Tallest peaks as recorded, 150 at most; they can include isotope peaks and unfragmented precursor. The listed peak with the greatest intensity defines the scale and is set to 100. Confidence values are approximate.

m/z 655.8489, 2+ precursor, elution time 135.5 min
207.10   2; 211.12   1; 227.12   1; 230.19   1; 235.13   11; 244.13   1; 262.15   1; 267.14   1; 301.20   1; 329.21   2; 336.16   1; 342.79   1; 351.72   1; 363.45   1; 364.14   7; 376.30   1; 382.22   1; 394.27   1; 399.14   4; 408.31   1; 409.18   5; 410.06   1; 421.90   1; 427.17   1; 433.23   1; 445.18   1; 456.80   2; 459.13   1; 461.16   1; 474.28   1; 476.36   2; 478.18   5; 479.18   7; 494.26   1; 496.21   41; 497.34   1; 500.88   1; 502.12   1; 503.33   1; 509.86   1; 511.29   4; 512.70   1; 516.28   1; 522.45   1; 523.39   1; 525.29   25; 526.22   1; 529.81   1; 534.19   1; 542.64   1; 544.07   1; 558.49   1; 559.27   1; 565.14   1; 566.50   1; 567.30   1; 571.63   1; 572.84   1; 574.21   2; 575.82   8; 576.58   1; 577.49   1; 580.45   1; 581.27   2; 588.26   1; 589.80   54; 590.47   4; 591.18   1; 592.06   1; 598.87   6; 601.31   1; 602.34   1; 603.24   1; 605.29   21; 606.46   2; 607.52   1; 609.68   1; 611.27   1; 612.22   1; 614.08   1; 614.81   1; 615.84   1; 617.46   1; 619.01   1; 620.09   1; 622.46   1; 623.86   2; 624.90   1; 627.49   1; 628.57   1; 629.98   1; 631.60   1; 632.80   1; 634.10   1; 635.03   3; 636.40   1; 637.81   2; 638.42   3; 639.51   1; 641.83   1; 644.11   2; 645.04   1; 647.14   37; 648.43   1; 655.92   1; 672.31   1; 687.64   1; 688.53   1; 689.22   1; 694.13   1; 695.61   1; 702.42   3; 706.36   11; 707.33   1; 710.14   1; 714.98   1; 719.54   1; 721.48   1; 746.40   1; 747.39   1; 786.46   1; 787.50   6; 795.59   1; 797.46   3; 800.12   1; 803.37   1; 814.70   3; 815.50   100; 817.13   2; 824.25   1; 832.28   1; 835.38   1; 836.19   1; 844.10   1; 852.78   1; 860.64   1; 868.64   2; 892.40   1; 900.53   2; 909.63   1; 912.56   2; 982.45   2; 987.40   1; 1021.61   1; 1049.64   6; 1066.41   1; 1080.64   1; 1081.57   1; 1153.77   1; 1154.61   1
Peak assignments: y3 = 399.14, y4 = 496.21, y6 = 706.36, y8 = 982.45, b1 = 329.21, b2 = 476.36, b3 = 605.29, b4 = 702.42, b5 = 815.50, b6 = 912.56, b7 = 1049.64, b7^2 = 525.29, b8^2 = 589.80, y4-18 = 478.18, y4-17 = 479.18, y7-18^2 = 409.18, b5-18 = 797.46, a5 = 787.50, precursor-18^2 = 647.14, y4 iso1 = 497.34, b3 iso1 = 606.46, y6 iso1 = 707.33
Top candidate: [+229.1629]-VFEPLPHEN (0.99)
Formula: C58[13C]4H92N13[15N]O17 | Theoretical neutral mass: 1309.6869 Da | Mass error: -2.8 ppm | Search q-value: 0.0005 | Species: Rattus norvegicus | Observed mass: 1309.683 Da | Peptide ends: one end was not made by the enzyme | Order not fixed by the main ion series: none

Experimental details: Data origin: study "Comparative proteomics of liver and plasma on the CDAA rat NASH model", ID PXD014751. In terms of species, the sample is from Rattus norvegicus. Experimental condition: strain: Han Wistar (RjHan:WI); time: 12 weeks on diet; diet: CDAA and CSAA animals mixed in one TMT plex. Digested with trypsin. Fragmentation by CID; spectra measured on Orbitrap Fusion Lumos. MS2 resolution: low (0.5 m/z tolerance).